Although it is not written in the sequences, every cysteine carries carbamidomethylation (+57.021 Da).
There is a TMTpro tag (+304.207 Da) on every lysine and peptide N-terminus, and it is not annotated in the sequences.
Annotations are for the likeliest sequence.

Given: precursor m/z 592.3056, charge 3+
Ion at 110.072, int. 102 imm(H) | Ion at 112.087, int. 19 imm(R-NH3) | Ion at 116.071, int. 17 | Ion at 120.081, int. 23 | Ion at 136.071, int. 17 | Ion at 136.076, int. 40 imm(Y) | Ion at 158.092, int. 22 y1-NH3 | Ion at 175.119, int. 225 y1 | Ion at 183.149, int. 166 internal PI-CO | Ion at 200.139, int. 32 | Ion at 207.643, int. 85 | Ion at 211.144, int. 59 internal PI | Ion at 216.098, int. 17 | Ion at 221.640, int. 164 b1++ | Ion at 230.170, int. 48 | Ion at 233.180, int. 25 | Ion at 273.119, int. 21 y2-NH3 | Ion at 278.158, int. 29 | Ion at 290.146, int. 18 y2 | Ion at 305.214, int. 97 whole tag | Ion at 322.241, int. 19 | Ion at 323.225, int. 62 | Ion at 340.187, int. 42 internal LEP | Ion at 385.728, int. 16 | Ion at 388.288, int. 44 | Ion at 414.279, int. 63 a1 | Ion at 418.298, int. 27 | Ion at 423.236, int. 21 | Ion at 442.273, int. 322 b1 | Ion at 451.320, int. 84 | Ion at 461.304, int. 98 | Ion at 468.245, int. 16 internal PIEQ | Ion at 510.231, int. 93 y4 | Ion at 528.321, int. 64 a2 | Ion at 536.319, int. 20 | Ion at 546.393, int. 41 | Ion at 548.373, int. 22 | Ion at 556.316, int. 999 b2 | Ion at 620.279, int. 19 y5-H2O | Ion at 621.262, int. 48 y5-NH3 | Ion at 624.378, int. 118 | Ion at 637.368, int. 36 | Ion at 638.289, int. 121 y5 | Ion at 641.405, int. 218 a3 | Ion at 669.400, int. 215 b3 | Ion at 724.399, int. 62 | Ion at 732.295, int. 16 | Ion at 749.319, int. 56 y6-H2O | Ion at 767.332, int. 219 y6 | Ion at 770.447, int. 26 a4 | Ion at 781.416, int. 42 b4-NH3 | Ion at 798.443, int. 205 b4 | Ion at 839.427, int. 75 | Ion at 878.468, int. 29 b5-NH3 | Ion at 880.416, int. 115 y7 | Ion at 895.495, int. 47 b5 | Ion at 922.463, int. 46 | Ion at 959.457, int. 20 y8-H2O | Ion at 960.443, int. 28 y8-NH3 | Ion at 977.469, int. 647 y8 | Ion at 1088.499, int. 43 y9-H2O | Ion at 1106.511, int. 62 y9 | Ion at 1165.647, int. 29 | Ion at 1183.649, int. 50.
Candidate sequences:
1) HNLEPIEQGYDR, 0.99
Modified residues: only the fixed ones; Chemical formula: C71[13C]7H120N20[15N]2O25; Error: -1.2 ppm; Neutral mass: 1773.895 Da

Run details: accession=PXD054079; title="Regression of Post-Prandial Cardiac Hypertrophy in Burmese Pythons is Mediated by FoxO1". The specimen is from Python bivittatus. Sample conditions: material: heart ventricle tissue; mixed: pooled feeding timepoints (TMT multiplex). The digesting enzyme was trypsin. The measurements were made on Q Exactive HF-X. Fragment m/z values are singly charged equivalents where a charge could be assigned, and as recorded otherwise.